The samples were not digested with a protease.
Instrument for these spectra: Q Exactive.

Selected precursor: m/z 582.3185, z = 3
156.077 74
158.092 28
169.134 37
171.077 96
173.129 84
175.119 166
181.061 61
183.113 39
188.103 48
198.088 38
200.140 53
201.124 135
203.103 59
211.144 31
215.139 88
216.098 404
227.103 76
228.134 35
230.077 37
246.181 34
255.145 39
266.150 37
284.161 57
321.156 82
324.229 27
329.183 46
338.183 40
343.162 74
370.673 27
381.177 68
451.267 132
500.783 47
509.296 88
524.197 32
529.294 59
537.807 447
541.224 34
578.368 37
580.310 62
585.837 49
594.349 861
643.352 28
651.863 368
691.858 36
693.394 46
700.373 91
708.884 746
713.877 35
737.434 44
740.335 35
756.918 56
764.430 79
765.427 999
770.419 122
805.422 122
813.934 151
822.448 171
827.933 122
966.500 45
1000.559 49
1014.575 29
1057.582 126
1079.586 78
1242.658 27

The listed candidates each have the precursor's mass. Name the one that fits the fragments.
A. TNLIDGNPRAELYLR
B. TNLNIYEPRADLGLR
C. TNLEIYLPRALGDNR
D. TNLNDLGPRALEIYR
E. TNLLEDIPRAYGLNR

Answer: D (TNLNDLGPRALEIYR). Matching the b and y ions to the spectrum gives 10 for A, 7 for B, 6 for C, 15 for D and 6 for E.

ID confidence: 99%
What each peak is:
y1-NH3: 158.092
y1: 175.119
a2: 188.103
b2-H2O: 198.088
internal-NL-CO: 200.140
b2: 216.098
internal-NL: 228.134
internal-ND: 230.077
y2-NH3: 321.156
b3: 329.183
y2: 338.183
internal-LND: 343.162
y3: 451.267
y8-NH3(2+): 500.783
y8(2+): 509.296
y9-NH3(2+): 529.294
y9(2+): 537.807
b5-NH3: 541.224
y4: 580.310
y10-NH3(2+): 585.837
y10(2+): 594.349
y11-NH3(2+): 643.352
y11(2+): 651.863
y5: 693.394
y12-NH3(2+): 700.373
y12(2+): 708.884
y13-NH3(2+): 756.918
y6: 764.430
y13(2+): 765.427
y14-NH3(2+): 813.934
y14(2+): 822.448
y8-NH3: 1000.559
y9-NH3: 1057.582